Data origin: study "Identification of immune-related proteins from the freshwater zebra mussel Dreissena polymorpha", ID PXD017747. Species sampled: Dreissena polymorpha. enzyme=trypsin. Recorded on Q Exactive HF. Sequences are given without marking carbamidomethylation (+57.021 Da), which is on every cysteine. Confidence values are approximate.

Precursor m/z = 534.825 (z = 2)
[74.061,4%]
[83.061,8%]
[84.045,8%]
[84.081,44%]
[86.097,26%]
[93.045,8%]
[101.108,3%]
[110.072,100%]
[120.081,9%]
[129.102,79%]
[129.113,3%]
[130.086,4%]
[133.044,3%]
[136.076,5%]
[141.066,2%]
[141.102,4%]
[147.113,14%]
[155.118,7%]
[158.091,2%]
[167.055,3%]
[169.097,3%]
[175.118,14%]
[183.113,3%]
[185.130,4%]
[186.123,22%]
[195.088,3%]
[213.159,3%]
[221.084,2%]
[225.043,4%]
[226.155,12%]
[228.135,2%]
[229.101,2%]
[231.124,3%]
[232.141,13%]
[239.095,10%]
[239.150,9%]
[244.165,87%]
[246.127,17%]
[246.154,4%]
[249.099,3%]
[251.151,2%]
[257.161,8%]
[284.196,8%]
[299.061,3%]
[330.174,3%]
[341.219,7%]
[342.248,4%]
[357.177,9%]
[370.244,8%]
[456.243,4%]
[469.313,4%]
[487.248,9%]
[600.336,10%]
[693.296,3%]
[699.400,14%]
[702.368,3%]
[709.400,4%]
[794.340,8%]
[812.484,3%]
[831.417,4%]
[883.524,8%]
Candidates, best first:
* GKAIVLGADPK	0.99
Elemental formula: C48H85N13O14 | Matched intensity: 58% | Bonds covered: 7 of 10 | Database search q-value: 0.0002 | Species: Dreissena polymorpha | Observed mass: 1067.635 Da
Assigned peaks: 147.113 y1, 244.165 y2, 487.248 y5, 600.336 y6, 699.400 y7, 812.484 y8, 883.524 y9, 186.123 b2, 257.161 b3, 370.244 b4, 469.313 b5, 129.102 y1-H2O, 130.086 y1-NH3, 169.097 b2-NH3, 239.150 b3-H2O, 226.155 b5-H2O++, 342.248 a4, 284.196 int(AIV), 341.219 int(VLGA), 357.177 int(LGAD), 84.081 imm(K-NH3), 86.097 imm(L/I), 101.108 imm(K)